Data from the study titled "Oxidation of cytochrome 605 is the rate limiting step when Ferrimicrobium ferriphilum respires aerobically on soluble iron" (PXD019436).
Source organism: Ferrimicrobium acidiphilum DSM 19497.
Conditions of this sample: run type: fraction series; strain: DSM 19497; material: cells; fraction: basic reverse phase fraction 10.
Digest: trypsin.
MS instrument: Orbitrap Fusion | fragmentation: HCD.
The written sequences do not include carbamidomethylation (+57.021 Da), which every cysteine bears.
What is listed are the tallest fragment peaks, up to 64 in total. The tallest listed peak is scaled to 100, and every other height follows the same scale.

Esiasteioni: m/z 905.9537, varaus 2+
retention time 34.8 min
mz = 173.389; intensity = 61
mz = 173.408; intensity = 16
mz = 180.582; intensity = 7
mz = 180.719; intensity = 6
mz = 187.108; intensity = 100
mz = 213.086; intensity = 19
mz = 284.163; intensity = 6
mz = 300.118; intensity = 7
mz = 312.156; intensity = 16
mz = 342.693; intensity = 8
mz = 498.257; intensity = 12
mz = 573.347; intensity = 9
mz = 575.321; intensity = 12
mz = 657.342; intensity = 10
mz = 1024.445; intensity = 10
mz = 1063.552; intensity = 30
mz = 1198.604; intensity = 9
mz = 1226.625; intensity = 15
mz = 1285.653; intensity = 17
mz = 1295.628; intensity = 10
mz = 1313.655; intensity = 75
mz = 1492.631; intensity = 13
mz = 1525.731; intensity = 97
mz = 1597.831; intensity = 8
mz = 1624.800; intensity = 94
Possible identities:
1. GFLVRPTYEYSPDVPA, 90%
Formula: C85H123N19O25
Mass error: -0.5 ppm
Explained intensity: 75%
Backbone bonds with an ion: 6 of 15
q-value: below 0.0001
From protein: non-specific serine/threonine protein kinase (spk1, A0A0D8FWM5)
Protein's organism: Ferrimicrobium acidiphilum
Precursor neutral mass: 1809.893 Da
Cleavage: one end was not made by the enzyme
Residues whose order the peaks leave open: G1-R5, P6-E9, P12-D13, P15-A16
What each peak is:
y2 187.108
int. PD 213.086
int. SPD 300.118
int. PDV 312.156
y5 498.257
b5 573.347
b9 1063.552
b10 1226.625
a11 1285.653
b11-H2O 1295.628
b11 1313.655
b13 1525.731
b14 1624.800